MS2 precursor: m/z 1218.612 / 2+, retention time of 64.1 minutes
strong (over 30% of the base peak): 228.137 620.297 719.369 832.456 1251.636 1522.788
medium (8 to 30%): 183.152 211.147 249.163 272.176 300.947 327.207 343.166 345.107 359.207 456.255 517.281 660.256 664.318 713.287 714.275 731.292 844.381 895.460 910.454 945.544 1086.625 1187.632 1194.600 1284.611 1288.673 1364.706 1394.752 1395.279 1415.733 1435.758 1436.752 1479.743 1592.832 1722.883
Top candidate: DNDVDTAIIDLGGNIFVM(ox)GTSPR, probability 99%
Mods: oxidation on M18
Elemental formula: C103H166N28O38S
Share of listed intensity explained: 43%
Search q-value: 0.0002
Protein: FAD:protein FMN transferase (RAK27_12655, A0AAW9K188)
Organism: Carnobacterium maltaromaticum
Measured neutral mass: 2435.209 Da
Residues the ladder does not order: D1-D3, V4-T6, G13-I15, F16-V17, G19-T20, P22-R23
Fragment ions: 228.137 = int(LGG), 1251.636 = y12, 1479.743 = y14, 731.292 = b7, 1592.832 = y15, 345.107 = b3, 910.454 = y8, 272.176 = y2, 1364.706 = y13, 664.318 = y6, 844.381 = b8, 1187.632 = y12-CH4SO, 517.281 = y5, 343.166 = int(DLGG), 714.275 = b7-NH3, 1194.600 = y11, 359.207 = y3, 713.287 = b7-H2O, 660.256 = b6

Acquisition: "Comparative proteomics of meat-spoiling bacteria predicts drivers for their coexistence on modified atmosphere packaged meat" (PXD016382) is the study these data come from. Experimental condition: material: bacterial cells; medium: meat simulation medium; time: exponential growth phase. Digestion of the proteins employed trypsin. Which instrument and fragmentation? Q Exactive HF-X and HCD.